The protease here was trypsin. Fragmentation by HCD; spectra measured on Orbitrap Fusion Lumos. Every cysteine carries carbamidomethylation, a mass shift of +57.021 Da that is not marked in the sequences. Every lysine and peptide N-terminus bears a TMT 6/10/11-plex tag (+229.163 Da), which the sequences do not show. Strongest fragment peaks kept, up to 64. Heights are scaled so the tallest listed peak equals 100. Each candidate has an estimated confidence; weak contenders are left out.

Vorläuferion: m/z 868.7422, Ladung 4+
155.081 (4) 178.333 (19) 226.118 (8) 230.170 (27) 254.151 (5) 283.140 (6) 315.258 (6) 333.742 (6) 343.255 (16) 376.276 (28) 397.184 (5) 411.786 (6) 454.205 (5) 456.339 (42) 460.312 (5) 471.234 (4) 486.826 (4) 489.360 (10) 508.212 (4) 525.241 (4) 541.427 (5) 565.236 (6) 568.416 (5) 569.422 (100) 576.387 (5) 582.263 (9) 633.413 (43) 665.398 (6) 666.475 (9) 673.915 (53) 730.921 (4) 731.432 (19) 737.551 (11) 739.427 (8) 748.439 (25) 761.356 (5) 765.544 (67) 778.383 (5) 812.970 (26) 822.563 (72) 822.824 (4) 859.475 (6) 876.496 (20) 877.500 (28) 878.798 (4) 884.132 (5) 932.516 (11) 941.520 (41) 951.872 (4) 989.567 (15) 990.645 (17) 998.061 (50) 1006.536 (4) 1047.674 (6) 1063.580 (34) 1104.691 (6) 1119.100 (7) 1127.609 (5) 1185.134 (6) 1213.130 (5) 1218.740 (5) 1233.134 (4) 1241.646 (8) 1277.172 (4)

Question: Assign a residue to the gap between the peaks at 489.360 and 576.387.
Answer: Difference 87.027, in line with serine (S) (residue mass 87.032).

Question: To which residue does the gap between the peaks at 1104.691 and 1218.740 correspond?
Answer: The observed gap, 114.049, agrees with the residue mass of asparagine (N), 114.043.

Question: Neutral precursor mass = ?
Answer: 3470.940 Da, found by subtracting 1.00728 from the m/z and multiplying the difference by 4.

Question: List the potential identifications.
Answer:
1) LILPVGPAGGNQMLEQYDKLQDGSIK, probability 99%

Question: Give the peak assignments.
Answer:
| m/z | ion |
|---|---|
| 376.28 | y1 |
| 489.36 | y2 |
| 576.39 | y3 |
| 633.41 | y4 |
| 748.44 | y5 |
| 876.50 | y6 |
| 673.92 | y8^2 |
| 731.43 | y9^2 |
| 812.97 | y10^2 |
| 941.52 | y12^2 |
| 998.06 | y13^2 |
| 1063.58 | y14^2 |
| 1127.61 | y15^2 |
| 1213.13 | y17^2 |
| 1241.65 | y18^2 |
| 1277.17 | y19^2 |
| 884.13 | y20^3 |
| 343.26 | b1 |
| 456.34 | b2 |
| 569.42 | b3 |
| 666.48 | b4 |
| 765.54 | b5 |
| 822.56 | b6 |
| 990.65 | b8 |
| 1047.67 | b9 |
| 1104.69 | b10 |
| 1218.74 | b11 |
| 859.48 | y6-NH3 |
| 932.52 | y12-H2O^2 |
| 1119.10 | y15-NH3^2 |
| 1233.13 | y18-NH3^2 |
| 315.26 | a1 |
| 541.43 | a3 |
| 737.55 | a5 |
| 155.08 | GP internal |
| 226.12 | GPA internal |
| 254.15 | PVG internal |
| 283.14 | GPAG internal |
| 397.18 | PAGGN internal |
| 525.24 | PAGGNQ internal |
| 230.17 | cleaved tag |

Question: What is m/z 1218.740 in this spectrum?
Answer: The ion b11 accounts for m/z 1218.740: the first 11 residues (LILPVGPAGGN), charge 1+.